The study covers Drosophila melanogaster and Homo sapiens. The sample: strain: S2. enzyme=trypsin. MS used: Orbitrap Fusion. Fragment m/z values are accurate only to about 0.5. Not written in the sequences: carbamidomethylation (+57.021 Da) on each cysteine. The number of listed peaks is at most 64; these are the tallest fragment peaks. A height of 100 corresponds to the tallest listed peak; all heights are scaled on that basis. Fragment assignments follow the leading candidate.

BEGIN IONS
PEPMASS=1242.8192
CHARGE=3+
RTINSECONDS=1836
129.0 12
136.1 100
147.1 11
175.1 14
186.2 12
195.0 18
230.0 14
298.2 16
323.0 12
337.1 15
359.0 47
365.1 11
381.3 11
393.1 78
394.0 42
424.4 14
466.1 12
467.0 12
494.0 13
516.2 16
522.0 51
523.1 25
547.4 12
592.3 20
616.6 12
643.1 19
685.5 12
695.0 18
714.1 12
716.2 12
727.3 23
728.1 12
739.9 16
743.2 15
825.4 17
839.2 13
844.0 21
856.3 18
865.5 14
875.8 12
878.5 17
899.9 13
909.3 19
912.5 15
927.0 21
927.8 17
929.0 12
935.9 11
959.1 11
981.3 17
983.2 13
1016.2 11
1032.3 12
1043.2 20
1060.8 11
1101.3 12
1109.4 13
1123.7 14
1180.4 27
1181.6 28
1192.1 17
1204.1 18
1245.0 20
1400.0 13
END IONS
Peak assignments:
175.1  y1 +R
467.0  y3 +YE
727.3  y5 +ME
1180.4  y9
1109.4  y18²⁺
899.9  y22³⁺
1400.0  y23²⁺ +T
337.1  b2 +(ac)-MY
695.0  b6
136.1  Imm-Y
728.1  y5 iso1
Putative IDs:
1. (ac)-MYGGDEYATNSDYYDDYAHTGDPQLDMEYER, probability 0.90
Modified residues: acetylation on the N-terminus
Mass error: -0.0 ppm
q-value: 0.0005
Source protein: Eukaryotic translation initiation factor 3 subunit L (eIF3l, Q9VTU4)
Location: 1-31
Order not shown by the fragments: M1-Y2, G3-E6, Y7-A8, N10-Y13, Y14-D22, P23-D26, M27-E28, Y29-E30